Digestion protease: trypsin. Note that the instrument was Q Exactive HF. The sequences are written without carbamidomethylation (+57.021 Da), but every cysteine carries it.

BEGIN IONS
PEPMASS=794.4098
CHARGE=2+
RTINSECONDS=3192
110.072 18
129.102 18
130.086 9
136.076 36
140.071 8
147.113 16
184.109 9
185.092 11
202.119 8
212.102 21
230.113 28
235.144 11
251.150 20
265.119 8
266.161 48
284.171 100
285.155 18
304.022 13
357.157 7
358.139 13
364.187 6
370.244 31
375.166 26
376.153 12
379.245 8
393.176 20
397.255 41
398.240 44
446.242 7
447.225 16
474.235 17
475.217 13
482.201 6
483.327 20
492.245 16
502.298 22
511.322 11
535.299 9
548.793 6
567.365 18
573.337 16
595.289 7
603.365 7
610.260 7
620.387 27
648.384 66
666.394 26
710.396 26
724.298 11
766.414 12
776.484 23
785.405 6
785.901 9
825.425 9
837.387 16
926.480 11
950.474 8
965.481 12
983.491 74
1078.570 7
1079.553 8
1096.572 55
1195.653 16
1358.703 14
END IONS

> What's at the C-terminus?
Lysine, symbol K.

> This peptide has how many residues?
Its length is 15 residues.

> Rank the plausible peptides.
QTYVIGTDHAGANLK
Conf.: 0.99

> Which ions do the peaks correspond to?
147.113 -> y1 | 502.298 -> y5 | 573.337 -> y6 | 710.396 -> y7 | 825.425 -> y8 | 926.480 -> y9 | 983.491 -> y10 | 1096.572 -> y11 | 548.793 -> y11++ | 1195.653 -> y12 | 1358.703 -> y13 | 230.113 -> b2 | 393.176 -> b3 | 492.245 -> b4 | 129.102 -> y1-H2O | 130.086 -> y1-NH3 | 965.481 -> y10-H2O | 1078.570 -> y11-H2O | 1079.553 -> y11-NH3 | 212.102 -> b2-H2O | 375.166 -> b3-H2O | 376.153 -> b3-NH3 | 474.235 -> b4-H2O | 475.217 -> b4-NH3 | 202.119 -> a2 | 785.405 -> parent-H2O++ | 785.901 -> parent-NH3++ | 265.119 -> internal-TY | 364.187 -> internal-TYV | 110.072 -> imm. H | 136.076 -> imm. Y

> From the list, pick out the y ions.
y1, y5, y6, y7, y8, y9, y10, y11, y12 and y13.

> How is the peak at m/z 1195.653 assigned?
Identity of m/z 1195.653: y12 - the last 12 residues (VIGTDHAGANLK), charge 1+.

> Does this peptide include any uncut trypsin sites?
No missed sites.